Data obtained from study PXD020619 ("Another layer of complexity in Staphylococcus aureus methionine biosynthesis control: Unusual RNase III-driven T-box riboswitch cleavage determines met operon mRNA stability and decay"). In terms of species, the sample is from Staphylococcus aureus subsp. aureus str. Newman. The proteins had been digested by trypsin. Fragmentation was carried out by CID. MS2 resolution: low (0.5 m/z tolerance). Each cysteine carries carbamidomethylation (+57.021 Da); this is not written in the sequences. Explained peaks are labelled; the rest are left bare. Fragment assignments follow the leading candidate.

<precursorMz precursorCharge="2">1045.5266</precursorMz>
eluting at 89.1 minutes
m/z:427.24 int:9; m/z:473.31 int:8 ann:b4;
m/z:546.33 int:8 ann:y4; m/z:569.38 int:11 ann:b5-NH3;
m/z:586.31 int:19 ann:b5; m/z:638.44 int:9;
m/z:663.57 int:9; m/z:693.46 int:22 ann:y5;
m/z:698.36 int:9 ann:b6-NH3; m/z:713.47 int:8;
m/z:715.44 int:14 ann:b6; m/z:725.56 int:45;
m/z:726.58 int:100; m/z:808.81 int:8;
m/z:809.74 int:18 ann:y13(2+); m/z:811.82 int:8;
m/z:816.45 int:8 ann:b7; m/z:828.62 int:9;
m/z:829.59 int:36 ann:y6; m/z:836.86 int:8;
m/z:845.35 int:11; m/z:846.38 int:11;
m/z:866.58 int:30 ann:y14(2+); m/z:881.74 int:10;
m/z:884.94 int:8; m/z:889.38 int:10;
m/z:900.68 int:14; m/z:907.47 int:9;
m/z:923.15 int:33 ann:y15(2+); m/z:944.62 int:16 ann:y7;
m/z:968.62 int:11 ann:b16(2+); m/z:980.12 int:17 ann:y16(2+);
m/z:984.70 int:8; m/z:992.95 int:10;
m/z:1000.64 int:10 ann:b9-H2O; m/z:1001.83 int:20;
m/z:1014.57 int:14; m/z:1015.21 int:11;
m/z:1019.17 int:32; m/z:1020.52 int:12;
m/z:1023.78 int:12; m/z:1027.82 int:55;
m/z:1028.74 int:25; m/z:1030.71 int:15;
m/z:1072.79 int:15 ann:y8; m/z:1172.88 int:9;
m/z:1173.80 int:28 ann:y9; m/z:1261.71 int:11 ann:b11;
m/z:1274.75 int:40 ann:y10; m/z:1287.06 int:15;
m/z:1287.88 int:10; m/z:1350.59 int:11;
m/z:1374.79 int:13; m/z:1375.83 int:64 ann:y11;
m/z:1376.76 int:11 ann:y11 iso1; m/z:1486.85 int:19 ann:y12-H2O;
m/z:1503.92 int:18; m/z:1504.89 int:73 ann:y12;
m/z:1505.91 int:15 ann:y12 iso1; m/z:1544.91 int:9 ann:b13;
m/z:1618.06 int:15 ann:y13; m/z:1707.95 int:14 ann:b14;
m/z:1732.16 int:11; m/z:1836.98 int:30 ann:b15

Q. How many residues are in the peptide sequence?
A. The peptide is 17 residues long.

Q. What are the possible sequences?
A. MNLNIETTTQDK[+8.0142]FYEVK[+8.0142] [99%]

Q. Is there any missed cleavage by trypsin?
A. Zero.

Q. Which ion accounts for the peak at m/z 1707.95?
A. That peak, m/z 1707.95, is b14: the first 14 residues (MNLNIETTTQDKFY), charge 1+.